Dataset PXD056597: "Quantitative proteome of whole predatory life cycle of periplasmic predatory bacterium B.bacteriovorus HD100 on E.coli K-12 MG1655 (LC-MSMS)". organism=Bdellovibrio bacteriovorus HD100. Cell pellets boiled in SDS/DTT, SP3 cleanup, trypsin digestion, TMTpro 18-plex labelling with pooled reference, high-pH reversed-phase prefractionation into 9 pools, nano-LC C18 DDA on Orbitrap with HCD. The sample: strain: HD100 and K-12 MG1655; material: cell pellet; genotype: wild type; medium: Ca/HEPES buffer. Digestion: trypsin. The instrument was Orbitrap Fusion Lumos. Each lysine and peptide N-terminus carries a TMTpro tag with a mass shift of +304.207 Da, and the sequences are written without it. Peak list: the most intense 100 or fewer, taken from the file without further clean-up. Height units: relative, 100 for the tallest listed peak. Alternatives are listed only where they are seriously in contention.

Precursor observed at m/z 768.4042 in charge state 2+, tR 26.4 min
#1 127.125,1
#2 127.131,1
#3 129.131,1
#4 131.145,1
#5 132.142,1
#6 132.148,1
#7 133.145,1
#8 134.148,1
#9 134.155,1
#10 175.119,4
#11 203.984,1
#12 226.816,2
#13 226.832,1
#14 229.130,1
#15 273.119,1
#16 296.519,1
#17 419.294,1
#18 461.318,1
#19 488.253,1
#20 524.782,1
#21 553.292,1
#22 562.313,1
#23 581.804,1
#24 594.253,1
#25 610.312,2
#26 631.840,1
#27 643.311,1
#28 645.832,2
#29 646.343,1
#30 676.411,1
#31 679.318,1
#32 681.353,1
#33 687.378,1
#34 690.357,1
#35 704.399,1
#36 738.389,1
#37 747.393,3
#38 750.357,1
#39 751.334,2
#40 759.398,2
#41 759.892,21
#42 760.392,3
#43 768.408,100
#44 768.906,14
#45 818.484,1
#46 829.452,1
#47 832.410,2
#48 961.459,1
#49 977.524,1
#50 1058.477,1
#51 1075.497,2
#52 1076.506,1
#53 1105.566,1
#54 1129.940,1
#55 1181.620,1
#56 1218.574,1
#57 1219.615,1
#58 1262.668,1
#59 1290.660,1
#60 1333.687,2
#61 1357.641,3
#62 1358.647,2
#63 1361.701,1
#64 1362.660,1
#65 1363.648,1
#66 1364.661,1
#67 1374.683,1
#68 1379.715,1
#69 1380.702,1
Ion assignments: 127.125 reporter ion | 127.131 reporter ion | 129.131 reporter ion | 131.145 reporter ion | 132.142 reporter ion | 132.148 reporter ion | 133.145 reporter ion | 134.148 reporter ion | 134.155 reporter ion | 175.119 y(1) | 229.130 y(2)-17 | 461.318 b(1) | 488.253 y(6) | 524.782 b(7)^2 | 553.292 b(8)^2 | 581.804 b(9)^2 | 610.312 b(10)^2 | 645.832 b(11)^2 | 676.411 a(3) | 681.353 b(12)^2 | 687.378 b(3)-17 | 704.399 b(3) | 759.398 precursor-18^2 | 759.892 precursor-17^2 | 760.392 precursor-17^2 isotope | 768.408 precursor^2 | 768.906 precursor^2 isotope | 829.452 b(5)-17 | 832.410 y(10) | 961.459 y(11) | 977.524 b(6) | 1058.477 y(12)-17 | 1075.497 y(12) | 1076.506 y(12) isotope | 1105.566 b(8) | 1219.615 b(10) | 1262.668 a(11) | 1290.660 b(11) | 1361.701 b(12)
Candidates: {"RNEAAMAGGGAAR": "secure, 99%"}
PTMs: only the fixed ones; Explained intensity: 85%; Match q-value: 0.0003; Organism: Bdellovibrio bacteriovorus; Observed mass: 1534.794 Da